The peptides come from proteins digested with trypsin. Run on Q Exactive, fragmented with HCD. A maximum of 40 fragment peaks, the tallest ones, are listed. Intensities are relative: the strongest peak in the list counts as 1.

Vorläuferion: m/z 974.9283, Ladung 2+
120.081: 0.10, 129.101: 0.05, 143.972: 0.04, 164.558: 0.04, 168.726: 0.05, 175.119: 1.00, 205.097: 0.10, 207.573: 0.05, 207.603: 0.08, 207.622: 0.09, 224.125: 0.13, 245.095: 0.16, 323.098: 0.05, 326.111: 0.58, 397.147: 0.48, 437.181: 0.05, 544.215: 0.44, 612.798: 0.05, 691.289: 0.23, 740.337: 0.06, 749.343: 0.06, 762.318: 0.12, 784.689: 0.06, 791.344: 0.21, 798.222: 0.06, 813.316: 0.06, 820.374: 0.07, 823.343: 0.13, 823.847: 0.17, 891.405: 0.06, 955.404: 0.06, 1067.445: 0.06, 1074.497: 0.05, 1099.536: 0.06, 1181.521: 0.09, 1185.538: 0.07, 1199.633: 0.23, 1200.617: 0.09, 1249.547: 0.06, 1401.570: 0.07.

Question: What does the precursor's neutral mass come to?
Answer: (m/z − 1.00728) × 2 = 1947.842 Da.

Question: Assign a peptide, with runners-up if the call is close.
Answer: FGVPM(ox)GYGGPHAAFFAC(triox)R
Assignment confidence: good, 90%

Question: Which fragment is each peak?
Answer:
175.119  y1 +R
326.111  y2 +C(triox)
397.147  y3 +A
544.215  y4 +F
691.289  y5 +F
762.318  y6 +A
1181.521  y11
1401.570  y13 +GY
823.343  y15^2+ +PM(ox)
205.097  b2 +FG
791.344  y15-CH4SO^2+
245.095  PM(ox) internal
120.081  Imm-F
823.847  y15^2+ M+1

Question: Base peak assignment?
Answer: mz=175.119; ion=y1; description=the last residue (R), charge 1+

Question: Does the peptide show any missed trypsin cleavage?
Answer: No missed cleavages.

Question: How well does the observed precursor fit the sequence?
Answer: From the calculated m/z, 974.9271, an error of +1.2 ppm follows.

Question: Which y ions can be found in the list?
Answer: y1, y2, y3, y4, y5, y6, y11, y13 and y15.